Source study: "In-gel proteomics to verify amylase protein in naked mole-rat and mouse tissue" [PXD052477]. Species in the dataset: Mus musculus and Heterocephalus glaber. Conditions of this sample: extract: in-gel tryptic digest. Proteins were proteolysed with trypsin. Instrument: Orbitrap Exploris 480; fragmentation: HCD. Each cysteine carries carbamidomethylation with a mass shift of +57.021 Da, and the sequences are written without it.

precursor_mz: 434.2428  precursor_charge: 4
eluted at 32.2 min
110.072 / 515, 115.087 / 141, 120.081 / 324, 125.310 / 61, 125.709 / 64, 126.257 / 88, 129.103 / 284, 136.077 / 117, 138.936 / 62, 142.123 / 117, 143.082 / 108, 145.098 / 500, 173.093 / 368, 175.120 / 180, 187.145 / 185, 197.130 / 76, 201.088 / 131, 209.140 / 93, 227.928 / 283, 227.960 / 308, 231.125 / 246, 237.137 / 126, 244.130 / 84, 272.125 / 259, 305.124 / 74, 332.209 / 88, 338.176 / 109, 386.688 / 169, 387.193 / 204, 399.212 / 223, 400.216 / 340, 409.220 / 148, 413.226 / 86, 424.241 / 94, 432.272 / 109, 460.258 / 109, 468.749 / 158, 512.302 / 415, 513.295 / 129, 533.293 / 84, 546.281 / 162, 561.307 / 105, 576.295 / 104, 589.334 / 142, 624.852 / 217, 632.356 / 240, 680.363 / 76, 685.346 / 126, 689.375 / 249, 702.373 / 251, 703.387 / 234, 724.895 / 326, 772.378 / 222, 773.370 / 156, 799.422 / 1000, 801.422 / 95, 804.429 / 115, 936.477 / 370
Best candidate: ITAAEALKHPW(+3.99)ISHR [0.90]
Mods: oxidation to kynurenine on W11; Chemical formula: C78H124N24O21; Monoisotopic mass: 1732.9373 Da; Explained intensity: 58%; Backbone bonds with an ion: 10 of 14; Neutral mass: 1732.942 Da; Residues the ladder does not order: I1-A3, L7-K8, S13-H14
What each peak is: 110.072 [immonium H], 115.087 [int AA-CO], 143.082 [int AA], 145.098 [int TA-CO], 173.093 [int TA], 175.120 [y1], 187.145 [a2], 197.130 [b2-H2O], 201.088 [int AE], 244.130 [int TAA], 272.125 [int AAE], 399.212 [y3], 400.216 [y6(2+)], 468.749 [y7(2+)], 512.302 [y4], 589.334 [y9(2+)], 624.852 [y10(2+)], 680.363 [y11-H2O(2+)], 685.346 [y5-NH3], 689.375 [y11(2+)], 702.373 [y5], 703.387 [b13-NH3(2+)], 724.895 [y12(2+)], 799.422 [y6], 936.477 [y7]